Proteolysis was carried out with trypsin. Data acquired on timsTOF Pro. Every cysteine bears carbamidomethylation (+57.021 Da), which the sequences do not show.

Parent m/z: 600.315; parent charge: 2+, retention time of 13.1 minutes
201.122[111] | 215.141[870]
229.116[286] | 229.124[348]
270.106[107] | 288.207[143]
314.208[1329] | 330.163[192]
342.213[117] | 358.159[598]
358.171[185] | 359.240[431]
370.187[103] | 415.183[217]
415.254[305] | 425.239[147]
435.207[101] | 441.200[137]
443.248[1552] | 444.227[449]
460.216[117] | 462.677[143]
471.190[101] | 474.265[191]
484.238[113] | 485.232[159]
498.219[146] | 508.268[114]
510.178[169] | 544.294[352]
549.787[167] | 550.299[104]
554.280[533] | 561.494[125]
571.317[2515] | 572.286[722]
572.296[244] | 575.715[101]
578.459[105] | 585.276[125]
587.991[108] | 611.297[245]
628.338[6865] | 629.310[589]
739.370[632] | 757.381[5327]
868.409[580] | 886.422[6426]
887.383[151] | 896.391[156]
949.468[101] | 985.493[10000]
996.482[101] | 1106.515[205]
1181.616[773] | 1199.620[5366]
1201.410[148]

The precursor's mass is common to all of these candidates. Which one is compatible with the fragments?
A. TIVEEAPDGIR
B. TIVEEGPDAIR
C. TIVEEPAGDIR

Option B, TIVEEGPDAIR.

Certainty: secure, 99%
Annotated peaks: [(201.122, "int VE-CO"), (215.141, "b2"), (229.116, "int VE"), (270.106, "int GPD"), (288.207, "y2"), (314.208, "b3"), (342.213, "y3-NH3"), (358.159, "int VEE"), (359.240, "y3"), (370.187, "y7-H2O^2"), (415.183, "int VEEG"), (415.254, "a4"), (425.239, "b4-H2O"), (435.207, "y8-NH3^2"), (443.248, "b4"), (474.265, "y4"), (484.238, "y9-H2O^2"), (544.294, "a5"), (549.787, "y10^2"), (554.280, "b5-H2O"), (571.317, "y5"), (572.296, "b5"), (611.297, "b6-H2O"), (628.338, "y6"), (629.310, "b6"), (739.370, "y7-H2O"), (757.381, "y7"), (868.409, "y8-H2O"), (886.422, "y8"), (985.493, "y9"), (1199.620, "prec")]